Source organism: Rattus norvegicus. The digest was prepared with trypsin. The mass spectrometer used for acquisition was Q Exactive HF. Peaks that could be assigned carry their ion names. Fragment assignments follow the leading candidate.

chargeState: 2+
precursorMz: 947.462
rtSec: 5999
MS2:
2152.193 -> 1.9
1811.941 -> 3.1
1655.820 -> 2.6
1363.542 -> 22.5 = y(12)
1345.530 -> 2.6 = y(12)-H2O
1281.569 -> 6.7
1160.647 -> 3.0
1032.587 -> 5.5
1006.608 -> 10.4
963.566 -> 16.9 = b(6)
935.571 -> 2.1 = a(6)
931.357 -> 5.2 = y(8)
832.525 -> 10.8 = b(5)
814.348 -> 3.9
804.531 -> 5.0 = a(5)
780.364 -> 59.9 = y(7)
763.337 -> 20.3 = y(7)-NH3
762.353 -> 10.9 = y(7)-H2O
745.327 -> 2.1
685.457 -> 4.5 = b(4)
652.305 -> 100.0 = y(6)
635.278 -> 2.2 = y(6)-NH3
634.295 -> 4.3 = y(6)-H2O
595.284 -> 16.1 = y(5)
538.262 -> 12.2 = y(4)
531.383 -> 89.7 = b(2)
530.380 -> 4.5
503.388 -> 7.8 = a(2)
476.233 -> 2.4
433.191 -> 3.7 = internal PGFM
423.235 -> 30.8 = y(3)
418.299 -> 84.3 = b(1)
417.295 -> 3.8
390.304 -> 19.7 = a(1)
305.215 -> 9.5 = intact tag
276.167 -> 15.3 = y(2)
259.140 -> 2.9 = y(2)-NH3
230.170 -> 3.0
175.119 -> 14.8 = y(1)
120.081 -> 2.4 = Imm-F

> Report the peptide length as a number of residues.
Its length is 14 residues.

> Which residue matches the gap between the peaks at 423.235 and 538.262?
The separation is 115.027, consistent with aspartate (D) at residue mass 115.027.

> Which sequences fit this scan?
[+304.2071]-IIPGFMC[+47.9847]QGGDFTR
Confidence: probable

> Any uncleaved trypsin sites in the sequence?
Zero missed sites.

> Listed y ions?
y1, y2, y3, y4, y5, y6, y7, y8 and y12.

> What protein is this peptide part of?
Peptidyl-prolyl cis-trans isomerase A (Ppia, P10111), residues 56 to 69; the same sequence is also encoded elsewhere (other genes: 1).